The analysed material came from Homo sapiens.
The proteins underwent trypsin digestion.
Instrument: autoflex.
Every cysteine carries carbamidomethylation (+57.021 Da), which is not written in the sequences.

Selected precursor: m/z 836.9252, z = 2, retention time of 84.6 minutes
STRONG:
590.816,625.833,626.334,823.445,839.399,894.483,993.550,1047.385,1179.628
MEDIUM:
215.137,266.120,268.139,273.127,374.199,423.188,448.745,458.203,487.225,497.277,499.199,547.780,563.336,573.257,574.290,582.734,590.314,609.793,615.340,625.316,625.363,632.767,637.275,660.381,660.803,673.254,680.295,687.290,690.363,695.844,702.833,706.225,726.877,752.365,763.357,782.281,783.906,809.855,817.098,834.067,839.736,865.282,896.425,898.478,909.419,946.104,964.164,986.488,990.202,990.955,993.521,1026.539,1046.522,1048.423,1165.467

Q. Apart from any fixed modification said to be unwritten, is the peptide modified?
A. No, none to report.

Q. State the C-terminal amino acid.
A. Phenylalanine [F].

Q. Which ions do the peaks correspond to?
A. y_4 (423.188), y_6 (680.295), b_3 (266.120), b_7 (660.381), b_8 (823.445), b_9 (894.483), b_10 (993.550), b_10^2 (497.277), b_11 (1179.628), b_11^2 (590.314), b_12^2 (625.833), b_13^2 (690.363), internal WAEA (458.203), b_12^2 isotope (626.334)

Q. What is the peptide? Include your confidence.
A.
* GHAAPILYAVWAEAGF (confidence 0.99)

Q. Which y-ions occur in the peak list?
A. y4 and y6.

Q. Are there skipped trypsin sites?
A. Missed sites: 0.